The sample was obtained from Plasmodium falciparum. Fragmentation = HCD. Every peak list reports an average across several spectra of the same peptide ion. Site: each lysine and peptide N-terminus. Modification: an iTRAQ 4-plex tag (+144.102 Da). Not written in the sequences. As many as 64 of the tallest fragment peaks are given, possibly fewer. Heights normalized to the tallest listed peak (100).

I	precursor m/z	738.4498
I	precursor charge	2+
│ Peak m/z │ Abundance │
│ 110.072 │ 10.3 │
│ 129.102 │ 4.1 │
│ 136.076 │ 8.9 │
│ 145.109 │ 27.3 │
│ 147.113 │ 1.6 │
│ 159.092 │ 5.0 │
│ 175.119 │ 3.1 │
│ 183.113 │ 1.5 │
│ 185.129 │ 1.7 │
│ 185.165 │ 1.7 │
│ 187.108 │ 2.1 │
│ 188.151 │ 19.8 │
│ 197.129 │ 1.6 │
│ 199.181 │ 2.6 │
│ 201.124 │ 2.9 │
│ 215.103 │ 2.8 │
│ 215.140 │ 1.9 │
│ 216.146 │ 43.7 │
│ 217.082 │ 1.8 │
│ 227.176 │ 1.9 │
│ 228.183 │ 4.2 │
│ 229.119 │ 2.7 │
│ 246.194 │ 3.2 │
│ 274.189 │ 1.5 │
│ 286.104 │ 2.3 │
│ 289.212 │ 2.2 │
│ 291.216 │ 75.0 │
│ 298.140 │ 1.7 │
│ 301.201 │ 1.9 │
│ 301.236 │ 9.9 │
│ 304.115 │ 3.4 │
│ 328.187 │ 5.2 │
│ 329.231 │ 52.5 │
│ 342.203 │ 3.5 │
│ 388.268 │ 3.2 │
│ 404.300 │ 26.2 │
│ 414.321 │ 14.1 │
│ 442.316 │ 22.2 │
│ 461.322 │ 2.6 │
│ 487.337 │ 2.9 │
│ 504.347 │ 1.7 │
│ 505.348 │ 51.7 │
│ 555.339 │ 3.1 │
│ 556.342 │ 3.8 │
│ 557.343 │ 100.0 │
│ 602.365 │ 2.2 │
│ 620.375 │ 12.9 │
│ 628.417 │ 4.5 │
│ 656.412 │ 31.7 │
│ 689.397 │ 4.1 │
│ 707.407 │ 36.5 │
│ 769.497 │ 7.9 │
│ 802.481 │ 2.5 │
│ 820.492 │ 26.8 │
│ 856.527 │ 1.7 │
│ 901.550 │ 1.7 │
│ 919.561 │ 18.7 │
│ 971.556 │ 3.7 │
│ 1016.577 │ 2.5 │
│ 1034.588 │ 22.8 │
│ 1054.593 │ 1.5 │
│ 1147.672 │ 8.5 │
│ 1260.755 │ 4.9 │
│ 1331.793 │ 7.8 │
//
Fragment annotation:
145.109  whole tag
183.113  internal IS-H2O
187.108  internal DV-CO
188.151  a1
197.129  internal TL-H2O
199.181  internal LI-CO
201.124  internal IS
215.103  internal DV
215.140  internal TL
216.146  b1
217.082  internal DT
227.176  internal LI
229.119  internal ID
274.189  y1-NH3
286.104  internal SDT-H2O
291.216  y1
301.236  a2
304.115  internal SDT
328.187  internal IDV
329.231  b2
342.203  internal LID
404.300  y2
414.321  a3
442.316  b3
487.337  y3-H2O
505.348  y3
557.343  b4
602.365  y4-H2O
620.375  y4
628.417  a5
656.412  b5
689.397  y5-H2O
707.407  y5
769.497  b6
802.481  y6-H2O
820.492  y6
856.527  b7
901.550  y7-H2O
919.561  y7
971.556  b8
1016.577  y8-H2O
1034.588  y8
1054.593  b9-H2O
1147.672  y9
1260.755  y10
Match: ALIDVISDTLK - 0.99
Formula: C61[13C]6H118N14[15N]2O20
Calculated monoisotopic mass: 1474.8850 Da
Explained intensity: 90%
Bonds covered: 10 of 10
Order not shown by the fragments: none